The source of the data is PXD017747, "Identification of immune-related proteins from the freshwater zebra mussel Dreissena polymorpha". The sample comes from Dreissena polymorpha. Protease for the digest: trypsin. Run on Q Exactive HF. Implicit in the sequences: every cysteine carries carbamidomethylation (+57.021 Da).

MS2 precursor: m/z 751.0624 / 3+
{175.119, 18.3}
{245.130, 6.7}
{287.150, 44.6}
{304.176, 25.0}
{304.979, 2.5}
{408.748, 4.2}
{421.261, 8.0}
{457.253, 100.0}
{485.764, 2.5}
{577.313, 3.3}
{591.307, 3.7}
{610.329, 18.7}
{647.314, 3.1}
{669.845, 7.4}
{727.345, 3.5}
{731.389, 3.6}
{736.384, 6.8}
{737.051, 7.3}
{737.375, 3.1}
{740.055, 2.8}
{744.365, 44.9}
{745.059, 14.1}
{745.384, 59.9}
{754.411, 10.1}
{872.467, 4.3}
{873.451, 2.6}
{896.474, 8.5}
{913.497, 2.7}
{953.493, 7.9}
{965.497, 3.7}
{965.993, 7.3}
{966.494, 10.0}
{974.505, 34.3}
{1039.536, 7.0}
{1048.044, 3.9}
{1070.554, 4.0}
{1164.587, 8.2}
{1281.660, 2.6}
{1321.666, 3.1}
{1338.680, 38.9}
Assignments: 175.119 [y1] | 287.150 [b2-NH3] | 304.176 [b2] | 457.253 [b7²⁺] | 485.764 [b8²⁺] | 591.307 [b11²⁺] | 610.329 [int PIRQD] | 647.314 [y6] | 669.845 [y14²⁺] | 727.345 [y15²⁺] | 744.365 [y7] | 745.059 [p-H2O³⁺] | 745.384 [p-NH3³⁺] | 754.411 [b14²⁺] | 872.467 [y8] | 873.451 [b17-NH3²⁺] | 896.474 [b7-NH3] | 913.497 [b7] | 953.493 [b8-NH3] | 965.497 [b19-H2O²⁺] | 965.993 [b19-NH3²⁺] | 966.494 [b19-NH3²⁺ M+1] | 974.505 [b19²⁺] | 1070.554 [y10] | 1164.587 [b11-NH3] | 1281.660 [y13] | 1321.666 [y14-NH3] | 1338.680 [y14]
Rank 1: FRPIRQDGPGGPTKPGTQGER, probability 0.99
PTMs: none; Chemical formula: C96H155N33O30; Error: +1.6 ppm; Matched intensity: 89%; Bond coverage: 10 of 20; Measured neutral mass: 2250.165 Da; Residues the ladder does not order: F1-R2, P3-Q6, P9-G11, P12-T13, G16-G19